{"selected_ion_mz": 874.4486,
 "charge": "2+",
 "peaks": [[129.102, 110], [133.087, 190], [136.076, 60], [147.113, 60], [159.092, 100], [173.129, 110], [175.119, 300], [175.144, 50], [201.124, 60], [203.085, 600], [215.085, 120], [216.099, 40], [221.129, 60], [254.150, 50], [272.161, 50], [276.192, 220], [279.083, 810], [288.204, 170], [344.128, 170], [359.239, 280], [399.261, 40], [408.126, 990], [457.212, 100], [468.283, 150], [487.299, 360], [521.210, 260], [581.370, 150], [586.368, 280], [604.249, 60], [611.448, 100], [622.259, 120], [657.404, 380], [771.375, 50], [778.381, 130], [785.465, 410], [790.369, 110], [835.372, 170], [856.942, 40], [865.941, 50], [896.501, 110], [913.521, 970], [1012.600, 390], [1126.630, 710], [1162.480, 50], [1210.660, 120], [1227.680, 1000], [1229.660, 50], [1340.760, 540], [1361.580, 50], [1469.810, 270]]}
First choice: M(+15.99)MELTNVQQAVQALR, probability 0.60; MM(+15.99)ELTNVQQAVQALR, probability 0.40
Source protein: Voltage-gated potassium channel regulatory subunit KCNF1 (Kcnf1, Q7TSH7); Protein's organism: Mus musculus; Precursor neutral mass: 1746.883 Da
Peak labels for the first candidate: y1 175.119, y2 288.204, y3 359.239, y4 487.299, y5 586.368, y6 657.404, y7 785.465, y8 913.521, y10 1126.630, y11 1227.680, y12 1340.760, y13 1469.810, b2 279.083, b3 408.126, b4 521.210, b5 622.259, b7 835.372, y8-NH3 896.501, y11-NH3 1210.660, b2-CH4SO 215.085, b3-CH4SO 344.128, b4-CH4SO 457.212, b5-H2O 604.249, b7-CH4SO 771.375, internal-TN 216.099

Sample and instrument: The sample was prepared from Mus musculus. The sample: material: brain. Digested with trypsin. Data acquired on Q Exactive.